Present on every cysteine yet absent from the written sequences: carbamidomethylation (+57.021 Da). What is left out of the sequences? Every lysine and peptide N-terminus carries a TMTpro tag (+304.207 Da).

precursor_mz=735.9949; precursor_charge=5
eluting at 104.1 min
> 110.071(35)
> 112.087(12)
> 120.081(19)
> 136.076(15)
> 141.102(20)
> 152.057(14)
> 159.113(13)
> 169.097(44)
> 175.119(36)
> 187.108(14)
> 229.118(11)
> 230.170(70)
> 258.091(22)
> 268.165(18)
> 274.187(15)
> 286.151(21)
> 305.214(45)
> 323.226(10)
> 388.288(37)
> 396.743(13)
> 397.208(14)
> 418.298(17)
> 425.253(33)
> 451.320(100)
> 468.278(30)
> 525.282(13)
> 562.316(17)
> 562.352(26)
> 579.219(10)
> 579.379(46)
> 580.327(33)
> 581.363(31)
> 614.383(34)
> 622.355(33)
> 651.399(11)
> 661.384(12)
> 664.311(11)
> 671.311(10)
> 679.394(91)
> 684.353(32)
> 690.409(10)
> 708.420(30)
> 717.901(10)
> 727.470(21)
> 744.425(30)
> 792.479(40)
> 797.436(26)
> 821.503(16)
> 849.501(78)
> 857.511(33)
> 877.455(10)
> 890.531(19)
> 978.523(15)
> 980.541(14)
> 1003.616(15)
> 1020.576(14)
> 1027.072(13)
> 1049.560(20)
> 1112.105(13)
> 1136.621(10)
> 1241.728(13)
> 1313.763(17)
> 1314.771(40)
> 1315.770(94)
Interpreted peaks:
268.165 PAV internal
305.214 whole tag
397.208 PAVE internal
451.320 y1
562.316 b3-H2O
562.352 y2-NH3
579.379 y2
580.327 b3
651.399 a4
661.384 b4-H2O
679.394 b4
690.409 y3-H2O
708.420 y3
792.479 b5
821.503 y4
849.501 b6
978.523 y11^2
980.541 b7
1049.560 b8-H2O
1112.105 y14^2
1136.621 y7
Proposed sequence: TSSVLGMSVESAPAVEEEKGEELEQK (90%)
Mods: only the fixed ones | Elemental formula: C139[13C]21H266N32[15N]6O56S | Error: -0.0 ppm | Bond coverage: 12 of 25 | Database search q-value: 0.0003

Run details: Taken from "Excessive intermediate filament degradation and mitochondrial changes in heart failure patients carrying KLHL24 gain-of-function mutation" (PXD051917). Source organism: Homo sapiens. Enzymatic digestion was performed using trypsin. MS/MS on Orbitrap Exploris 480, fragmentation by HCD.